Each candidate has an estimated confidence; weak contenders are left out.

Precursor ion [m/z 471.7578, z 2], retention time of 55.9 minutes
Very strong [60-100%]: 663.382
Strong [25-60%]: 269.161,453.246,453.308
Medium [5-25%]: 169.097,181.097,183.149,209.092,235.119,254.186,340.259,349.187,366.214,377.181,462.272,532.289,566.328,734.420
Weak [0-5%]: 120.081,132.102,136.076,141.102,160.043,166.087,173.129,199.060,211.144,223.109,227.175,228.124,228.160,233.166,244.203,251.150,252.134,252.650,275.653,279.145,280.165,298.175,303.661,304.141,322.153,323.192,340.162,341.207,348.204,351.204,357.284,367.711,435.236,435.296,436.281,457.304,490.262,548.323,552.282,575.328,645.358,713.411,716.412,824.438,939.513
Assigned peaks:
- y6, 663.382
- y2, 269.161
- y4, 453.246
- y3, 366.214
- internal PI-CO, 183.149
- y5, 566.328
- y7, 734.420
- internal PISPH, 532.289
- b2, 209.092
- a5, 462.272
- internal PH, 235.119
- a4, 349.187
- internal PA, 169.097
- a2, 181.097
- b4, 377.181
- y4-H2O, 435.236
- y1, 132.102
- y2-H2O, 251.150
- internal PA-CO, 141.102
- internal PI, 211.144
- internal SPH, 322.153
- internal PIS, 298.175
- y7(2+), 367.711
- a3, 252.134
- y6-H2O(2+), 323.192
- y3-H2O, 348.204
- internal PIS-H2O, 280.165
- y7-H2O, 716.412
- y5-H2O, 548.323
- b5, 490.262
- internal SPH-H2O, 304.141
Call: (-17.03)-QPAPISPHL
Certainty: confident, 99%
Not ruled out: nothing close
Modifications: cyclisation to pyroglutamate on the N-terminus; Bonds covered: 7 of 8; Protein: Calcium-binding and coiled-coil domain-containing protein 1 (CALCOCO1, Q9P1Z2); Protein's organism: Homo sapiens; Observed mass: 941.501 Da; Order taken from the database: Q1-P2

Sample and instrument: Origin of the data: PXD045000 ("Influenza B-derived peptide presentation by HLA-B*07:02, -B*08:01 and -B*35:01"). The sample derives from Homo sapiens. Recorded for this sample: strain: C1R.B*07:02; material: B-lymphoblastoid cells; genotype: transfected with HLA-B*07:02; treatment: uninfected; extract: HLA class I peptides immunopurified with W6/32 antibody; fraction: pool 5. The peptides under study were measured in the absence of a protease digestion step. The data come from Q Exactive.